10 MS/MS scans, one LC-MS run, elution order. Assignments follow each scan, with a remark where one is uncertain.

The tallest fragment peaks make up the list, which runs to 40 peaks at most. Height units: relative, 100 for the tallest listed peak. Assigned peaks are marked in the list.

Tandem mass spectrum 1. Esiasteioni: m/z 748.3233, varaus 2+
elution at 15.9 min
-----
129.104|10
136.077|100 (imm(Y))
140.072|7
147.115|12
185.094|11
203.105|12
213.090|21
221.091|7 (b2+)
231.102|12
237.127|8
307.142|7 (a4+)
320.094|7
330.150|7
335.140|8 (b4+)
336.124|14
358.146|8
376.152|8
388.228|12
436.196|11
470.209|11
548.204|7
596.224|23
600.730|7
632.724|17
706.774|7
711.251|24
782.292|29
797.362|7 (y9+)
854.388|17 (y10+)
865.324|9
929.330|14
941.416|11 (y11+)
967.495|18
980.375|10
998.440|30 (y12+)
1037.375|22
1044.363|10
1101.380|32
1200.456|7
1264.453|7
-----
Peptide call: YGGGYGSGGGSGGYGSR [probable]
Elemental formula: C62H86N20O24
Calculated mass: 1494.6124 Da
Explained intensity: 31%
Neutral mass: 1494.632 Da
Peptide ends: one end was not made by the enzyme

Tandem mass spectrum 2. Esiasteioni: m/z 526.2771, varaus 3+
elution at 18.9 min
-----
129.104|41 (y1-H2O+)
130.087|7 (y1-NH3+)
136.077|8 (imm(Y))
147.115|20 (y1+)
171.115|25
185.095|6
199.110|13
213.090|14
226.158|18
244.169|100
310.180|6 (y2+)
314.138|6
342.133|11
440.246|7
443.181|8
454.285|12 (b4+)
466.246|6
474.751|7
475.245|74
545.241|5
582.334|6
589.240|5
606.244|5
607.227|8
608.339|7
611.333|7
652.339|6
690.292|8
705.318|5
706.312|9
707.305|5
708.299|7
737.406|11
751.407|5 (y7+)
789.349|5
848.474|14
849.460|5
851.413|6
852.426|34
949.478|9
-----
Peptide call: RPTVQEDGGDVIYK [probable]
Elemental formula: C68H109N19O24
Calculated mass: 1575.7893 Da
Explained intensity: 18%
Neutral mass: 1575.809 Da
Peptide ends: one end was not made by the enzyme

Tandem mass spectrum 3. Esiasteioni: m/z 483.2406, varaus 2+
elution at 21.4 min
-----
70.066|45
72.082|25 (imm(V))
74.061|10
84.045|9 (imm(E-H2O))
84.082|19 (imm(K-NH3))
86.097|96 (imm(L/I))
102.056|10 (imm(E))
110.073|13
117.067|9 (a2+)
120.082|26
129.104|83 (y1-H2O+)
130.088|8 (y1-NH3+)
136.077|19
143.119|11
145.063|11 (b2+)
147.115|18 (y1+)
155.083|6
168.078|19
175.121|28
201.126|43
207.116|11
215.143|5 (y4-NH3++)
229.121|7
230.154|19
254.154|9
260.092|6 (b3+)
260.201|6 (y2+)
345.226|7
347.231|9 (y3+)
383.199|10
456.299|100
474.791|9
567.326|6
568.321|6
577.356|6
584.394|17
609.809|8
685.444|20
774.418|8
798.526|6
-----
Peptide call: SGDEMVSLK [favoured]
Neutral mass: 964.467 Da

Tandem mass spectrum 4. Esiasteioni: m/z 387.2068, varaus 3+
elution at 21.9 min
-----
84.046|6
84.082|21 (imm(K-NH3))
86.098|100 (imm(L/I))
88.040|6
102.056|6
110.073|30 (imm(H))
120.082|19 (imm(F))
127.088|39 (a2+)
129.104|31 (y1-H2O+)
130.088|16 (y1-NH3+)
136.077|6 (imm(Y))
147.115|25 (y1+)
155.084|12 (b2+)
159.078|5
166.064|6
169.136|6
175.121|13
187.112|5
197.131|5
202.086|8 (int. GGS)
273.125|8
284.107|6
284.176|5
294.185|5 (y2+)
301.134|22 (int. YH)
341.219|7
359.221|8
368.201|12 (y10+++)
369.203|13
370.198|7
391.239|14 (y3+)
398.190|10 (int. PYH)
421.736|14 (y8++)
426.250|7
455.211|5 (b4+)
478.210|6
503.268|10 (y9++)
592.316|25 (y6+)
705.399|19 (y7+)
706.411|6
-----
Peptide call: GPYHIGGSPFK [secure]
Elemental formula: C55H78N14O14
Calculated mass: 1158.5822 Da
Explained intensity: 77%
Neutral mass: 1158.599 Da
Peptide ends: one end was not made by the enzyme

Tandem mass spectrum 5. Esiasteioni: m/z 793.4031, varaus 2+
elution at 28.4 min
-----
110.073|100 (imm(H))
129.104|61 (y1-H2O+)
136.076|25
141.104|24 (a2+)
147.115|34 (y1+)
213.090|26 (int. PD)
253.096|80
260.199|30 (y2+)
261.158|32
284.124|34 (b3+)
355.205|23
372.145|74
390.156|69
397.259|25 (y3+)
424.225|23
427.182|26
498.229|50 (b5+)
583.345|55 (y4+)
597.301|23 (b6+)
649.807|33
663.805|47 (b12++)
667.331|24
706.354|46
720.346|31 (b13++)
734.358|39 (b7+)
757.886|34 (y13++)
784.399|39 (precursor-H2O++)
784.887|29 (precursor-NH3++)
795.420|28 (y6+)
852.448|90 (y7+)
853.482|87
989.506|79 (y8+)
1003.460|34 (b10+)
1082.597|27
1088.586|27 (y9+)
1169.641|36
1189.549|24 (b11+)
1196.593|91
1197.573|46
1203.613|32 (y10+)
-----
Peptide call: APDVDVHGPDWHLK [secure]
Elemental formula: C72H104N20O21
Calculated mass: 1584.7685 Da
Explained intensity: 57%
Neutral mass: 1584.792 Da
Peptide ends: one end was not made by the enzyme

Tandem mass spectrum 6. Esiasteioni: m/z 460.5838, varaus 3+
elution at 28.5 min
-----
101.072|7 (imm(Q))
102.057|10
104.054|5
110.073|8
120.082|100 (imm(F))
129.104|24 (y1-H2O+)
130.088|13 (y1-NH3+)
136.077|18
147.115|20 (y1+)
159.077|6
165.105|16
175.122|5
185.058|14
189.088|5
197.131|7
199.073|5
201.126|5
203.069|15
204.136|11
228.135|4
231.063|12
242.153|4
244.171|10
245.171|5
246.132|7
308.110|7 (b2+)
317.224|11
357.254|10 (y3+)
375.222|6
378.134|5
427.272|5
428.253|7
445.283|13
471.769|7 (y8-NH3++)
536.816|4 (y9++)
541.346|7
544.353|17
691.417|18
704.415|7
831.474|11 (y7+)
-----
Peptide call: FC(+57.02)LQSC(+57.02)VKPLK [favoured]
Neutral mass: 1378.730 Da

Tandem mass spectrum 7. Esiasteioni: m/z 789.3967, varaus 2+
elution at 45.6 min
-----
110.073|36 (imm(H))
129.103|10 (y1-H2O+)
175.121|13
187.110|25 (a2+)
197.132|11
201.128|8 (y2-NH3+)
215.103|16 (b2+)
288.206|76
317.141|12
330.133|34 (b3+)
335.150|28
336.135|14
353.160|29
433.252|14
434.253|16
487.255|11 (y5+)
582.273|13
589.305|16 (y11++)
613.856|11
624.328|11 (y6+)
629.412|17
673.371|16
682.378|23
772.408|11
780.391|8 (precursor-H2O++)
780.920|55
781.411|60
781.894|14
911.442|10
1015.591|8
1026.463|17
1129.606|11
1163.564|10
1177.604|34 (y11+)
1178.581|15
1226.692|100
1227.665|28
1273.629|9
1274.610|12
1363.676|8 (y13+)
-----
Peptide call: DVDAPDIDIHGPDAK [uncertain]
Neutral mass: 1576.779 Da

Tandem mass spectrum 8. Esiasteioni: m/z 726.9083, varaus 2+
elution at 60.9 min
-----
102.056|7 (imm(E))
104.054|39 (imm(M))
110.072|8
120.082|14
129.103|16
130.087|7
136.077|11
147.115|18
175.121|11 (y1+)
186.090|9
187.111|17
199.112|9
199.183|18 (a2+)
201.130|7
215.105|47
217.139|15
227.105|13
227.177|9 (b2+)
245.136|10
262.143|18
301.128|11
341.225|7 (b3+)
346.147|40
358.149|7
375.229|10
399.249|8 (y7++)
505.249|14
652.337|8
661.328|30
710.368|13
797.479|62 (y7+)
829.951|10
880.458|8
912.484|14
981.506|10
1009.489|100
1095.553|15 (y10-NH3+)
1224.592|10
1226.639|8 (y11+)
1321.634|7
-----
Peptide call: LINAEDPPMVVVR [favoured]
Neutral mass: 1451.802 Da

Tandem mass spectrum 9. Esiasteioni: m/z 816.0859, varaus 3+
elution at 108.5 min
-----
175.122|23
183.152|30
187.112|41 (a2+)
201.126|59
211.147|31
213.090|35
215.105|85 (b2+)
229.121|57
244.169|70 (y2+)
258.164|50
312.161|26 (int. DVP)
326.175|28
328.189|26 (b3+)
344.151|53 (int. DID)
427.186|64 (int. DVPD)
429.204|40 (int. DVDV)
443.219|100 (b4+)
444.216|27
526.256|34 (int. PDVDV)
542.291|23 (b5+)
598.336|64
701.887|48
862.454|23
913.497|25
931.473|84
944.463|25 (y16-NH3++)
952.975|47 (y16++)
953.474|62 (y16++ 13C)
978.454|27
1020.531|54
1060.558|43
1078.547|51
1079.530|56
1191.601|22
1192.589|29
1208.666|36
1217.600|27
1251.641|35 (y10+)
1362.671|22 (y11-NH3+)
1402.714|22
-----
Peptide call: VDIDVPDVDVQGPDWHLK(+43.01)MPK [outside chance]
Neutral mass: 2445.236 Da

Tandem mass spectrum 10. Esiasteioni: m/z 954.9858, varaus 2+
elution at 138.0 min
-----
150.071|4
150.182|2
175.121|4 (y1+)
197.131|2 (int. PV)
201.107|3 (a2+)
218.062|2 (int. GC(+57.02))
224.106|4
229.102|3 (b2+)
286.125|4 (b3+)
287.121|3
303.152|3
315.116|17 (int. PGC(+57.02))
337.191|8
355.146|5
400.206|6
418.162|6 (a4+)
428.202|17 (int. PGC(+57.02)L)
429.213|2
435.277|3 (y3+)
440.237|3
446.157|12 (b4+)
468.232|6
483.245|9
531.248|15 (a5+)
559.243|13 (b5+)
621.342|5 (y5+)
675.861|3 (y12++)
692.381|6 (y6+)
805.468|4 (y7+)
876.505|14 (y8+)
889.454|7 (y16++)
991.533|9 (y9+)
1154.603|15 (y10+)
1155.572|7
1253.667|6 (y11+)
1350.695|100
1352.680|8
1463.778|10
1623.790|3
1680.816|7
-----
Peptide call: MPGC(+57.02)LPVYDALAGEFIR [secure]
Elemental formula: C86H133N21O24S2
Calculated mass: 1907.9274 Da
Explained intensity: 47%
Neutral mass: 1907.957 Da
Peptide ends: one end was not made by the enzyme

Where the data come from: Material from Homo sapiens was analysed. Sample details: strain: HK-2; material: cells; treatment: sodium oxalate. Digestion enzyme: trypsin. Spectra from Q Exactive, fragmentation method HCD.